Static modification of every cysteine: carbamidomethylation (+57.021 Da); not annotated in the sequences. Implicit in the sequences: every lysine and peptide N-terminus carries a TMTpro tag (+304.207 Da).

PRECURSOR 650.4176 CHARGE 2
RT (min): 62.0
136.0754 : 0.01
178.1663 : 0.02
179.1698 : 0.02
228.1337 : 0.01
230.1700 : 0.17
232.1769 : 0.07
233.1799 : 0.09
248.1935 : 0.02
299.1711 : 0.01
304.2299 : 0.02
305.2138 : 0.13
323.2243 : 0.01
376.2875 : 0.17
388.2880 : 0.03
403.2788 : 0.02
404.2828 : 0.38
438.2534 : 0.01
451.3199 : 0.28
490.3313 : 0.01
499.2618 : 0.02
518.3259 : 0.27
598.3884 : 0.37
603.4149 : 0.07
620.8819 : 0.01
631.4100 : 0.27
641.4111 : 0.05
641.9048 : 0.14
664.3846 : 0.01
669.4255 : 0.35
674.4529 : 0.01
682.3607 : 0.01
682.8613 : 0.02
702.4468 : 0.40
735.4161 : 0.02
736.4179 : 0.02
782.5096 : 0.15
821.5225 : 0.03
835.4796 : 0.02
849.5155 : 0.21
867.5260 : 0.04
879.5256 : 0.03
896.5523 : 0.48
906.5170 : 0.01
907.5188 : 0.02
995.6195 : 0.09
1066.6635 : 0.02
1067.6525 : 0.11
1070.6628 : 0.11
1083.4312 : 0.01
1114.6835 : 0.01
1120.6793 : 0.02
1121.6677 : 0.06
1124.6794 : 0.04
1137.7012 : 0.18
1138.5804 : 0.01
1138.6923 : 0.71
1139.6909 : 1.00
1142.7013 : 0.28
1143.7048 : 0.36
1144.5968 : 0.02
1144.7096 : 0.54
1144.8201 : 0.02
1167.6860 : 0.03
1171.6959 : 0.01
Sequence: VAGVAFK (80%)
Measured neutral mass: 1298.821 Da
Fragment assignments: 451.3199 -> y1, 598.3884 -> y2, 669.4255 -> y3, 896.5523 -> y6, 404.2828 -> b1, 631.4100 -> b4, 702.4468 -> b5, 849.5155 -> b6, 879.5256 -> y6-NH3, 376.2875 -> a1, 603.4149 -> a4, 674.4529 -> a5, 821.5225 -> a6, 641.4111 -> p-H2O^2, 641.9048 -> p-NH3^2, 228.1337 -> int AGV, 299.1711 -> int AGVA, 305.2138 -> tag ion

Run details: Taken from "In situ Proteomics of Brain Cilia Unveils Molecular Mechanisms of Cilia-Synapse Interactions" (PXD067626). The sample under study is from Mus musculus. Experimental condition: extract: streptavidin-enriched biotinylated proteins; fraction: fraction 10. The proteins underwent trypsin digestion. Spectra were acquired by HCD fragmentation.